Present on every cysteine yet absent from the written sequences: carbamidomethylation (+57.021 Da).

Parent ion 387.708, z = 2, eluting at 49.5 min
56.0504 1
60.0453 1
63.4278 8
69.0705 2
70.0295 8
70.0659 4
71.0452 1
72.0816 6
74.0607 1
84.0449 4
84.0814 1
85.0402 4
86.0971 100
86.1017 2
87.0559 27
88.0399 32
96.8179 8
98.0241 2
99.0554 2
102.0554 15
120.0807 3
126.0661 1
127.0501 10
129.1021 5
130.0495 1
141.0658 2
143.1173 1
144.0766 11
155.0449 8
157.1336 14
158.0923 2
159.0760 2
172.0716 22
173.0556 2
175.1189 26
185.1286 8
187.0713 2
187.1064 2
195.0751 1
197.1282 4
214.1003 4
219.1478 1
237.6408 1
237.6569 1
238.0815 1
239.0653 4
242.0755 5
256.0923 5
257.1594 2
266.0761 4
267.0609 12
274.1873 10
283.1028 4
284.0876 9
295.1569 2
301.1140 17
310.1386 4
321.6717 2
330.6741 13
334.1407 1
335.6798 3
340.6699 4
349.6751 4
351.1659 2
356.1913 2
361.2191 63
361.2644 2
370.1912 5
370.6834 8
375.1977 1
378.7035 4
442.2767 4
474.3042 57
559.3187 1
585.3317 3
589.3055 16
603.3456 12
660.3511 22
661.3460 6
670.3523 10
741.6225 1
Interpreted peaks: 86.0971 = imm. L/I; 361.2191 = y3; 474.3042 = y4; 87.0559 = a1; 175.1189 = y1; 172.0716 = b2; 301.1140 = b3; 102.0554 = imm. E; 603.3456 = y5; 144.0766 = a2; 274.1873 = y2; 284.0876 = b3-NH3; 155.0449 = b2-NH3; 72.0816 = imm. V; 378.7035 = precursor-H2O²⁺; 84.0449 = imm. E-H2O; 283.1028 = b3-H2O; 585.3317 = y5-H2O; 187.0713 = internal GE; 257.1594 = y2-NH3; 158.0923 = y1-NH3; 187.1064 = internal SV; 159.0760 = internal GE-CO; 237.6569 = y4²⁺; 60.0453 = imm. S
Best match: NGEISVR [very strong]
Mods: none | Formula: C31H55N11O12 | Backbone bonds with an ion: 5 of 6 | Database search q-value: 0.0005 | Precursor neutral mass: 773.401 Da | Residues the ladder does not order: N1-G2

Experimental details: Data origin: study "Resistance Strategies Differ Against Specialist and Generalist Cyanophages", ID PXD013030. Sample conditions: organism: Synechococcus; treatment: uninfected. Protease for the digest: trypsin. Run on Q Exactive, fragmented with HCD.